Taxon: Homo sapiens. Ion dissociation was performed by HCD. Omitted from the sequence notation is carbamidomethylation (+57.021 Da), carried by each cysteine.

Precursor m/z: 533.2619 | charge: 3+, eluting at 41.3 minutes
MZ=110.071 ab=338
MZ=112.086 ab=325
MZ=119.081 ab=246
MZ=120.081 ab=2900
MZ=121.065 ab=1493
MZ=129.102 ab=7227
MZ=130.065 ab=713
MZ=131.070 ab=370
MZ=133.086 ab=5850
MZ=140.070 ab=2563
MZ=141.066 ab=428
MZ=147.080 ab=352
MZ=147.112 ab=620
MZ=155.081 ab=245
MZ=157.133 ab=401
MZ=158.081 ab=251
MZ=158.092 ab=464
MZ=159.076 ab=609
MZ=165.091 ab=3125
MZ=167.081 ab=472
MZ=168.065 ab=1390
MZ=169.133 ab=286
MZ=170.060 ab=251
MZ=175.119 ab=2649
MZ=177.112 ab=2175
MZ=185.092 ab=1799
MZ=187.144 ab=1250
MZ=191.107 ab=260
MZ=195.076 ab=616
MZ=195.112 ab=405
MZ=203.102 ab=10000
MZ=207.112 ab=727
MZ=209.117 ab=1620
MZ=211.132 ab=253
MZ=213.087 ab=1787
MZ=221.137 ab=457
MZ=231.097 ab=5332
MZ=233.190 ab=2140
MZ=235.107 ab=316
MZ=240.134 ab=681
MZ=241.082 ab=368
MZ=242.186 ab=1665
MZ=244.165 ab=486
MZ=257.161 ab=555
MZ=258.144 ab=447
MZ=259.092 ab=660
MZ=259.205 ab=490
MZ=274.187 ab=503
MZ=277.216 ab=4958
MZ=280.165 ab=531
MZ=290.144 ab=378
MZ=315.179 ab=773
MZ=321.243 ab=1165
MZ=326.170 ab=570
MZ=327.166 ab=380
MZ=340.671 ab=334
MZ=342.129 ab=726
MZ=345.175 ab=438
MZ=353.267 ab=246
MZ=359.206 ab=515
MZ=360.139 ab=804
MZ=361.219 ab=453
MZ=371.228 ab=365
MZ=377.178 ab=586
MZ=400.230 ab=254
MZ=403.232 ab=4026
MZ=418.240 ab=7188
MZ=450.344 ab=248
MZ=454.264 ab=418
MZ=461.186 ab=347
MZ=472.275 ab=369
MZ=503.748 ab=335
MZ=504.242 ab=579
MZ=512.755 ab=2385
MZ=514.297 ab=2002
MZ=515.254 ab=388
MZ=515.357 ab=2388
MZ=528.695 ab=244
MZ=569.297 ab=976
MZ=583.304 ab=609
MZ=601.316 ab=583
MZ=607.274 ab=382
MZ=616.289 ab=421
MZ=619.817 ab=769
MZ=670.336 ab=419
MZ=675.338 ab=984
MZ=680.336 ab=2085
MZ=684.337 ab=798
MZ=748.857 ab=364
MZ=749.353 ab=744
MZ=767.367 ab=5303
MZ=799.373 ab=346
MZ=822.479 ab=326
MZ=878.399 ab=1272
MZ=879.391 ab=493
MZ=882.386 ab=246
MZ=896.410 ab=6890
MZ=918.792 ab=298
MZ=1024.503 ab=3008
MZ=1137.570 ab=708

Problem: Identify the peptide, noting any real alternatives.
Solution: TEETLKESFDGSVR - 99%

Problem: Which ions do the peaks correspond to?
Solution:
ion	m/z
Imm-R-NH3	112.086
Imm-F	120.081
y1-NH3	158.092
y1	175.119
a2	203.102
internal-SF-CO	207.112
b2-H2O	213.087
b2	231.097
internal-SF	235.107
internal-KE-H2O	240.134
internal-EE-H2O	241.082
internal-LK	242.186
y2-NH3	257.161
internal-KE	258.144
internal-EE	259.092
y2	274.187
internal-KES-H2O	327.166
y6++	340.671
b3-H2O	342.129
internal-KES	345.175
b3	360.139
y3	361.219
internal-LKE	371.228
y4-H2O	400.230
y4	418.240
b4	461.186
internal-ETLK	472.275
y9-H2O++	503.748
y9-NH3++	504.242
y9++	512.755
y5-H2O	515.254
y10++	569.297
y11++	619.817
y12-H2O++	675.338
y6	680.336
y12++	684.337
y13++	748.857
y7-H2O	749.353
y7	767.367
y8-H2O	878.399
y8	896.410
y9	1024.503

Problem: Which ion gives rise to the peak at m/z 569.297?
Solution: The peak at m/z 569.297 belongs to y10++, i.e. the last 10 residues (LKESFDGSVR), charge 2+.

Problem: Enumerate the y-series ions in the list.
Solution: y1, y2, y3, y4, y6, y7, y8, y9, y10, y11, y12 and y13.

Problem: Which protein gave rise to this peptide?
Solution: Nucleolin (NCL, P19338), residues 584 to 597.

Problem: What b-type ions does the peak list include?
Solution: b2, b3 and b4.